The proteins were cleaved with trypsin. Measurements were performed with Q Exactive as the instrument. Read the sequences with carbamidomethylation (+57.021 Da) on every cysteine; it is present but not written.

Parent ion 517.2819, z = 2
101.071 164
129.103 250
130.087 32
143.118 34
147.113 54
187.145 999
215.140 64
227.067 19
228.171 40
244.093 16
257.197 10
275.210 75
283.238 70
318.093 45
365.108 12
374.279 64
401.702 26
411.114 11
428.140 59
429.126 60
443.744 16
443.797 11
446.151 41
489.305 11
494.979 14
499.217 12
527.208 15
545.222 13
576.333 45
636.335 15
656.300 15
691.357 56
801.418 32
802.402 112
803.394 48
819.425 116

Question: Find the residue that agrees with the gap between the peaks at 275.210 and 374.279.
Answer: The step is 99.069; valine (V) has residue mass 99.068 and matches it.

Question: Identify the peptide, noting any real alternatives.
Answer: TIQDSDVKK (secure)

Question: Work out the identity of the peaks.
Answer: a2 = 187.145, y1-H2O = 129.103, immonium Q = 101.071, y7 = 819.425, y7-NH3 = 802.402, y2 = 275.210, y3 = 374.279, b2 = 215.140, y6 = 691.357, y1 = 147.113, int. DSD = 318.093, y5 = 576.333, int. QDSD = 446.151, int. VK = 228.171, y7-H2O = 801.418, y1-NH3 = 130.087, y7-NH3++ = 401.702, int. QD = 244.093, y4 = 489.305, y2-H2O = 257.197

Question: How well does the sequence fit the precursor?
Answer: Calculation gives m/z 517.2798, hence an error of +4.0 ppm.

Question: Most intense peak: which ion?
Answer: m/z 187.145 is assigned as a2, that is, the first 2 residues (TI), charge 1+, minus CO.

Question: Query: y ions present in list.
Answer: y1, y2, y3, y4, y5, y6 and y7.